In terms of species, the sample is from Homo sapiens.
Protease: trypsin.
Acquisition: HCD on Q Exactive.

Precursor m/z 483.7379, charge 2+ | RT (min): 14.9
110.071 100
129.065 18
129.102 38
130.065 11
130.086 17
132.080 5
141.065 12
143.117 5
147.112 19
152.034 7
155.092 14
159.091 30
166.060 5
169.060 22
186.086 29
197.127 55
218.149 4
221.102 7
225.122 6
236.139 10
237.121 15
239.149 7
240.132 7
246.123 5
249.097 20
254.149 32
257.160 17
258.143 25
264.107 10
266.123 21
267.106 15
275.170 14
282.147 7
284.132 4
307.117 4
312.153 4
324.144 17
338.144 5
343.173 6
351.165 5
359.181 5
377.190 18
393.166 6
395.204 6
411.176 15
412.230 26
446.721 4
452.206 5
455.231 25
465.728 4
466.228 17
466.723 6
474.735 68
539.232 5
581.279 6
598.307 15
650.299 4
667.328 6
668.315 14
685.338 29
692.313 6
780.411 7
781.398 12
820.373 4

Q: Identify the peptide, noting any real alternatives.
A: NALDMFQK [0.95]

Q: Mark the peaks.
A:
y1-H2O 129.102
y1-NH3 130.086
y1 147.112
b2-NH3 169.060
b2 186.086
y2-NH3 258.143
y2 275.170
b3-NH3 282.147
precursor-H2O++ 474.735
y5-H2O 650.299
y5 668.315
b6 692.313
y6 781.398
b7 820.373

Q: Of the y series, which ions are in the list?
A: y1, y2, y5 and y6.

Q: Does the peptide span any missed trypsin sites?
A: The peptide contains none.

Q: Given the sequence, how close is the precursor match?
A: Theoretical m/z = 483.7393, thus error = -2.9 ppm.

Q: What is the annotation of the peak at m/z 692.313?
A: Peak at m/z 692.313, assigned b6: the first 6 residues (NALDMF), charge 1+.